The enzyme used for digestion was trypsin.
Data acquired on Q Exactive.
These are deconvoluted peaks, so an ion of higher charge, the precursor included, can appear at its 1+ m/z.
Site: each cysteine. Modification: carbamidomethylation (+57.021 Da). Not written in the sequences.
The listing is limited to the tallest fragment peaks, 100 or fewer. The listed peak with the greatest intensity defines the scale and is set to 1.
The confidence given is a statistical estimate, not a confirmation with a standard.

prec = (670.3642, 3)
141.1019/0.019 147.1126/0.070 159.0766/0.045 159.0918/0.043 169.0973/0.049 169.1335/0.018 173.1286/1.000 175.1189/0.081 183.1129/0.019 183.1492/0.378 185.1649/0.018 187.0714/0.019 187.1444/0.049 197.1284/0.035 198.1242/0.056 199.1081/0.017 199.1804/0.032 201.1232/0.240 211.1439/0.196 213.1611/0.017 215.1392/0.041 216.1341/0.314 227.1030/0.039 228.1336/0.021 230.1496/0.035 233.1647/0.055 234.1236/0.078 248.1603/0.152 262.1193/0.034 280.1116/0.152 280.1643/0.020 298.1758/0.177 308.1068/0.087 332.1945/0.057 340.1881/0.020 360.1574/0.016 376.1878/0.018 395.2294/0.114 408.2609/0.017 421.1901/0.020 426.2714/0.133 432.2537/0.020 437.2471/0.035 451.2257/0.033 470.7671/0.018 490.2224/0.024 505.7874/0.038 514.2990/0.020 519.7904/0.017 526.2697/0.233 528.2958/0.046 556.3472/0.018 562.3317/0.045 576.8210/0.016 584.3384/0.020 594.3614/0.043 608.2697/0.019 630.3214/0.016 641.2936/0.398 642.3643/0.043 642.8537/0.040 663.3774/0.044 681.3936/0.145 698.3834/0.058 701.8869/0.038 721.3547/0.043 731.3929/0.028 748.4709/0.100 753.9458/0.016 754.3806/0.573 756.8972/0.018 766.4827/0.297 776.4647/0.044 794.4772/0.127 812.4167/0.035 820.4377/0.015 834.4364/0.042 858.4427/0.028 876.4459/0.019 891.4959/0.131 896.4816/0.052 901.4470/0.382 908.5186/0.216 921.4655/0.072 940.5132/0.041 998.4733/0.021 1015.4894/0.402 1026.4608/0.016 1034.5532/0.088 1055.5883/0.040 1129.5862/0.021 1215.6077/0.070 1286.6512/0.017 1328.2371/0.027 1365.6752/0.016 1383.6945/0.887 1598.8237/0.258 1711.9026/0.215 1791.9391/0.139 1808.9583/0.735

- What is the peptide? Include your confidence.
  SLPLSKPASINFIDMFTK
Probability correct: 99%

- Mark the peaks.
  147.1126  y1
248.1603  y2
395.2294  y3
526.2697  y4
641.2936  y5
754.3806  y6
901.4470  y7
451.2257  y7++
1015.4894  y8
1215.6077  y10
1286.6512  y11
1383.6945  y12
1598.8237  y14
1711.9026  y15
1808.9583  y16
201.1232  b2
298.1758  b3
794.4772  b8
230.1496  y2-H2O
998.4733  y8-NH3
1365.6752  y12-H2O
1791.9391  y16-NH3
183.1129  b2-H2O
280.1643  b3-H2O
776.4647  b8-H2O
432.2537  b9-H2O++
173.1286  a2
766.4827  a8
141.1019  int. PA-CO
159.0766  int. AS
169.0973  int. PA
183.1492  int. LP-CO
198.1242  int. SK-H2O
211.1439  int. LP
216.1341  int. SK
228.1336  int. IN
234.1236  int. NF-CO
262.1193  int. NF
360.1574  int. IDM
376.1878  int. FID
426.2714  int. PLSK
594.3614  int. PLSKPA
630.3214  int. PASINF

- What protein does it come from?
  BRO1 domain-containing protein (NEMVEDRAFT_v1g181204, A7RRP2), residues 340 to 357.